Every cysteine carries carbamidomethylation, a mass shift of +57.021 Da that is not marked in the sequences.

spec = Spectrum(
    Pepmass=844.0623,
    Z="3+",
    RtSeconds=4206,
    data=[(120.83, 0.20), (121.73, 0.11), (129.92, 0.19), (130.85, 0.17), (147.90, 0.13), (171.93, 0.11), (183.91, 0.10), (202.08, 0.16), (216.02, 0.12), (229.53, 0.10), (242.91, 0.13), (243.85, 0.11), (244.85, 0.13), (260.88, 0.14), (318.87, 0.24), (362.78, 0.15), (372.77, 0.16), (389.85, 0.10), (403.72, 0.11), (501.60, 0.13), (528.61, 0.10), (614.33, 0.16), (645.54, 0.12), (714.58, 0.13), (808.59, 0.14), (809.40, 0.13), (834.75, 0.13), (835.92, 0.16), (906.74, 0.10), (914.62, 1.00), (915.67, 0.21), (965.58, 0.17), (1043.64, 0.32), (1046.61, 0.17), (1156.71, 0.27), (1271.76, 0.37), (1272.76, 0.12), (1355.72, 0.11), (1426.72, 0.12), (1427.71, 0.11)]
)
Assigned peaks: 965.58 is b18^2, 1426.72 is b14-18, 1427.71 is b14-18 M+1
Best hit: EEVVATTNDPVM[Oxidation]AANLEEQLNNL (toss-up)
Observed mass: 2529.165 Da

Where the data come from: Material from Exaiptasia diaphana was analysed. Experimental condition: material: host tissue fraction (symbionts removed). Protein cleavage by trypsin. Mass spectrometer Orbitrap Fusion Lumos, fragmentation HCD. Fragments were measured at unit resolution, so match them within 0.5 m/z.